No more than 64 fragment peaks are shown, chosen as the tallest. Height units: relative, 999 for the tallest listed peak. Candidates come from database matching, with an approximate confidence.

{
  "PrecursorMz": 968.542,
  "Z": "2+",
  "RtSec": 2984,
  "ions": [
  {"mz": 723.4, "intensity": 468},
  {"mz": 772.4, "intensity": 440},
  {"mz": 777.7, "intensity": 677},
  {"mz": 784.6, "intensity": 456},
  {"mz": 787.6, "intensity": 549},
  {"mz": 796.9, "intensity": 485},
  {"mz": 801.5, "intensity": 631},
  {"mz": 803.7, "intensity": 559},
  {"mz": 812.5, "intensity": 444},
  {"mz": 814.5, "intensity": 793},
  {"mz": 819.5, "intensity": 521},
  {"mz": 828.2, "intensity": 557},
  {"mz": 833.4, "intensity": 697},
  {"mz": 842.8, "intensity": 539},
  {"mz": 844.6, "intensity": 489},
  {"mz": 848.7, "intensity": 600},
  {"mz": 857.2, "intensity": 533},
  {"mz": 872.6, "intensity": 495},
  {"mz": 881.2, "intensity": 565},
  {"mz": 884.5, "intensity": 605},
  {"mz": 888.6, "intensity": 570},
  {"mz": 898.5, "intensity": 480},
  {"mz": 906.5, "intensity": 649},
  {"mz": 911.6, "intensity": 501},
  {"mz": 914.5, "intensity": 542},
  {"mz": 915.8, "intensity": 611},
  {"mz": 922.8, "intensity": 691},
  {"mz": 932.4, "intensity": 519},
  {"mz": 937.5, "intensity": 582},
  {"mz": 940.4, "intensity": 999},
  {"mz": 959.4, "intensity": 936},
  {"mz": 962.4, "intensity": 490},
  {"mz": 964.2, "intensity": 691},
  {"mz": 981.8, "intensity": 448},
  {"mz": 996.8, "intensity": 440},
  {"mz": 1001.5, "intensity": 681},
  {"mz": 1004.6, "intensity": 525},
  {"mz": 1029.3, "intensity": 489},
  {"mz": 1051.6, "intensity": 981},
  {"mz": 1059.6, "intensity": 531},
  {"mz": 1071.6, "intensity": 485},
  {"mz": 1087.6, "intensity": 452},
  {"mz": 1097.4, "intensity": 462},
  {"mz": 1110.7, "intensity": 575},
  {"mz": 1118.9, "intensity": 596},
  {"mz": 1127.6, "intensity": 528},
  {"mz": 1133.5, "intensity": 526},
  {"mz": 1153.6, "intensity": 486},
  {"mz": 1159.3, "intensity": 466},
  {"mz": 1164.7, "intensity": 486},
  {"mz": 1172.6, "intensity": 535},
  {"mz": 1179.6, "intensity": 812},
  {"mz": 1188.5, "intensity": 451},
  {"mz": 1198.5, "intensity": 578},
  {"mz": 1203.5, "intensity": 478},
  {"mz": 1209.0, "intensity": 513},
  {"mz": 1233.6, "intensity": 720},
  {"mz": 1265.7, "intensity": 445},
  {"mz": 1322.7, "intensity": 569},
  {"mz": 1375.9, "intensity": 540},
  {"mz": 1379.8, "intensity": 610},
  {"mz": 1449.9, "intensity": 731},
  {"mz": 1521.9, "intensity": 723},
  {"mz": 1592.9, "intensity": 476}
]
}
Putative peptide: MVLAAAGGVDHKQLVDLAK
Certainty: 90%
Mods: none; Molecular formula: C85H146N24O25S; Calculated monoisotopic mass: 1935.0612 Da; Intensity explained: 14%; Backbone bonds with an ion: 7 of 18; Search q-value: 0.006; Protein: Cytochrome b-c1 complex subunit 1, mitochondrial (UQCRC1, A0A6J0TZD8); Residues: 231-249; Precursor neutral mass: 1935.069 Da
Peak annotations:
y8	914.5
prec-H2O^2+	959.4
y9	1051.6
y11	1265.7
y12	1322.7
y13	1379.8
y15	1521.9
y16	1592.9

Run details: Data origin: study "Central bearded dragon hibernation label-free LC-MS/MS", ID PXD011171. The sample was sourced from Pogona vitticeps. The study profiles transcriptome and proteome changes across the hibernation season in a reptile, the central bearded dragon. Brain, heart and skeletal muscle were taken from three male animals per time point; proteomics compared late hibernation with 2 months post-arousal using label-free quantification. Proteins were proteolysed with trypsin. MS used: Orbitrap Fusion Lumos. Low-resolution MS/MS; allow 0.5 m/z on fragment masses.